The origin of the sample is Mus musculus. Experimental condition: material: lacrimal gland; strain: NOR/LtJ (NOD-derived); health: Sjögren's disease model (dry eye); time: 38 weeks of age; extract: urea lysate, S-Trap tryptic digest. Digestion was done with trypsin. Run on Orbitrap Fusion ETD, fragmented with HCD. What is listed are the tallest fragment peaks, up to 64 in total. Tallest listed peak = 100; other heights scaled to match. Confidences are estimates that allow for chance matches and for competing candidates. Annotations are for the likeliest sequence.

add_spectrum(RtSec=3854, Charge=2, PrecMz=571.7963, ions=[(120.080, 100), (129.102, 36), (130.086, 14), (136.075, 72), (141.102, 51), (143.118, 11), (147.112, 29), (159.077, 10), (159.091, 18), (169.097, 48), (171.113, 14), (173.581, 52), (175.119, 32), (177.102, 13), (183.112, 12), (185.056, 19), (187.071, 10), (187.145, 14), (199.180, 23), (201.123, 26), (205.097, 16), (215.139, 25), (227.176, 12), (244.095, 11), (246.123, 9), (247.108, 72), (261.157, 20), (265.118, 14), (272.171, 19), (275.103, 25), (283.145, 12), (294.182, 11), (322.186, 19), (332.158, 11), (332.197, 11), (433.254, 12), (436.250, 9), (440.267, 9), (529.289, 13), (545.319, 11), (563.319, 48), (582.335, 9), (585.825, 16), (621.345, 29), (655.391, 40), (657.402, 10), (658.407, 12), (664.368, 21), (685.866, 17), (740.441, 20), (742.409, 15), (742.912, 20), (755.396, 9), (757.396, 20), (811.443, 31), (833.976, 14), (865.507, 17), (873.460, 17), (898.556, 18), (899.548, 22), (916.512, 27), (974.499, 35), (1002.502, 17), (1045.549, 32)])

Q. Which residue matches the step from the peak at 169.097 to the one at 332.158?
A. The gap comes to 163.061. The residue that fits is tyrosine (Y), residue mass 163.063.

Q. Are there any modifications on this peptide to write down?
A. No reportable modification.

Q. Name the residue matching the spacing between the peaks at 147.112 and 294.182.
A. The residue mass of phenylalanine (F) is 147.068, which matches the gap of 147.070.

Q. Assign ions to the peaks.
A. 120.08 immonium F, 129.10 y1-H2O, 130.09 y1-NH3, 136.08 immonium Y, 141.10 a2, 147.11 y1, 169.10 b2, 294.18 y2, 332.16 b3, 545.32 y5-H2O, 563.32 y5, 664.37 y6, 811.44 y7, 974.50 y8, 1045.55 y9

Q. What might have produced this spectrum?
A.
* PAYFTPTAFK (confidence 99%)